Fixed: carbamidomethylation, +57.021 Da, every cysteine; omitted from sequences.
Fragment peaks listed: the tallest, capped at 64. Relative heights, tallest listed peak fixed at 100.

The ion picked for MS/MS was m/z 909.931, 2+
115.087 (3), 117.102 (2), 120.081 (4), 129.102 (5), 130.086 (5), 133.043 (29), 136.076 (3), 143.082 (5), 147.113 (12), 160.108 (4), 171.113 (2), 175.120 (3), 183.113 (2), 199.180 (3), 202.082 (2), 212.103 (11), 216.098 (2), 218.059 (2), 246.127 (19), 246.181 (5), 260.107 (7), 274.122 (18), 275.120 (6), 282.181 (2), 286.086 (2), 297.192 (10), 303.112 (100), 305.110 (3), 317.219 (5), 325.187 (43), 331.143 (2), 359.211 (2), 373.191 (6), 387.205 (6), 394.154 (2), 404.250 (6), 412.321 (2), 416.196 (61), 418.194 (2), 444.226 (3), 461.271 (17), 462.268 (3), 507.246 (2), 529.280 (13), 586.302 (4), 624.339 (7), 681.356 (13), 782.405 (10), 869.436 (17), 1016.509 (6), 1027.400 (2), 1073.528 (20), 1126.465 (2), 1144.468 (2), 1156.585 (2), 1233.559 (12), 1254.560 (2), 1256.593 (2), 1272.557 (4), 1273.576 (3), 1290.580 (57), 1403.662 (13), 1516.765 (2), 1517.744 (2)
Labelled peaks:
147.113: y1 +K
246.181: y2 +V
317.219: y3 +A
404.250: y4 +S
461.271: y5 +G
624.339: y6 +Y
681.356: y7 +G
782.405: y8 +T
869.436: y9 +S
1016.509: y10 +F
1073.528: y11 +G
1233.559: y12 +C
1290.580: y13 +G
1403.662: y14 +I
143.082: b1 +(carb)-V
303.112: b2 +C
416.196: b3 +L
529.280: b4 +I
586.302: b5 +G
129.102: y1-H2O
130.086: y1-NH3
1272.557: y13-H2O
115.087: a1
275.120: a2
171.113: int(IG)
216.098: int(GSA)
218.059: int(GC)
246.127: int(CL-CO)
274.122: int(CL)
331.143: int(IGC)
387.205: int(CLI)
444.226: int(CLIG)
120.081: immonium F
133.043: immonium C(cam)
136.076: immonium Y
Peptide: (carb)-VCLIGCGFSTGYGSAVK
Confidence in the match: very high
Alternative assignments: nothing close
Mods: carbamylation on the N-terminus
Theoretical neutral mass: 1817.8440 Da
Matched intensity: 79%
Bond coverage: 16 of 16
Protein's organism: Homo sapiens
Measured neutral mass: 1817.847 Da
Residues the ladder does not order: none

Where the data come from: The biological material was derived from Homo sapiens. Cleavage enzyme: trypsin. Fragmentation type: HCD.